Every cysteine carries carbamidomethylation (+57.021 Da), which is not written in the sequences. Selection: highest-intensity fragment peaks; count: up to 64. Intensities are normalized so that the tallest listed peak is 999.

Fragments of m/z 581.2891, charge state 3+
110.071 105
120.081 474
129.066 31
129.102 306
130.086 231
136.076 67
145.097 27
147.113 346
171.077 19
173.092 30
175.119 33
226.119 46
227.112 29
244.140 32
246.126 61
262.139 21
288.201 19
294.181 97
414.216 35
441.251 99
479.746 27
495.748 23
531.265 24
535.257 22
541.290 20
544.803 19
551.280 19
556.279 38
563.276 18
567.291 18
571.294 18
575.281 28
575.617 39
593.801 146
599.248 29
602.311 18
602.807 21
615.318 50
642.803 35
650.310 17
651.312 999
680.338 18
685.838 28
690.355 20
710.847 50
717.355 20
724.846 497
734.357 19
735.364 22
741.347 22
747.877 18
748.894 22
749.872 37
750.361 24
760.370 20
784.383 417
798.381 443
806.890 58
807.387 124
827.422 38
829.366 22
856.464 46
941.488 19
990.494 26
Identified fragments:
147.113,y1 +K
294.181,y2 +F
441.251,y3 +F
556.279,y4 +D
784.383,y6 +LD
685.838,y12^2+
749.872,y13^2+ +Q
244.140,b2 +SR
479.746,b9^2+
593.801,b11^2+ +LD
651.312,b12^2+ +D
724.846,b13^2+ +F
798.381,b14^2+ +F
129.102,y1-H2O
130.086,y1-NH3
741.347,y13-NH3^2+
227.112,b2-NH3
642.803,b12-NH3^2+
575.281,precursor-H2O^3+
575.617,precursor-NH3^3+
120.081,imm F
Match: SRQGSTQGRLDDFFK
Match confidence: 99%
Elemental formula: C74H116N24O25
Monoisotopic mass: 1740.8543 Da
Precursor error: -5.1 ppm
Share of listed intensity explained: 76%
Cleavages seen: 7 of 14
Order taken from the database: S1-R2, G4-R9, L10-D11

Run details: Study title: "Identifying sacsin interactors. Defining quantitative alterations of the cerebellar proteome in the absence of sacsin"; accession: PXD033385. The study's record names Homo sapiens and Mus musculus. Digested with trypsin. These are HCD spectra.